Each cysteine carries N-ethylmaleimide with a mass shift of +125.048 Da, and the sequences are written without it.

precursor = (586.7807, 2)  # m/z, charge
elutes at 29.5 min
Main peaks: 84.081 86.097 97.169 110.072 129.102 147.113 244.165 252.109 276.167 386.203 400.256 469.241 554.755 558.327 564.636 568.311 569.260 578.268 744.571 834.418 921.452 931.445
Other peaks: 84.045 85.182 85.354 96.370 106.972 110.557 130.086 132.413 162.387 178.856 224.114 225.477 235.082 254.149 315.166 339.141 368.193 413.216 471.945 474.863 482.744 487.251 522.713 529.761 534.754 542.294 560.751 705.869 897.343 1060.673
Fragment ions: 147.113 (y1 +K); 834.418 (y8); 921.452 (y9 +S); 529.761 (y10²⁺ +H); 252.109 (b2 +NH); 339.141 (b3 +S); 129.102 (y1-H2O); 130.086 (y1-NH3); 235.082 (b2-NH3); 224.114 (a2); 578.268 (p-NH3²⁺); 84.045 (imm(E-H2O)); 84.081 (imm(K-NH3)); 86.097 (imm(L/I)); 110.072 (imm(H))
Proposed sequence: NHSGVSEDSLK (confidence 90%)
Modified residues: none
Elemental formula: C47H77N15O20
Calculated mass: 1171.5469 Da
Share of listed intensity explained: 42%
From protein: Spectrin alpha chain (alpha-Spec, P13395)
Species: Drosophila melanogaster
Order not shown by the fragments: G4-L10

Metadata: The sample was taken from Drosophila melanogaster. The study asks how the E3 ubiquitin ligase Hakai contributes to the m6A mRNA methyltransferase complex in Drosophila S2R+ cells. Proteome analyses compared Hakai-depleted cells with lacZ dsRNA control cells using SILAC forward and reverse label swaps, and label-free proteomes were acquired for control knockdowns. Sample conditions: strain: S2R+; material: cells; genotype: control knockdown (lacZ dsRNA). Proteins were cut into peptides with trypsin. Instrument = Q Exactive Plus; fragmentation = HCD.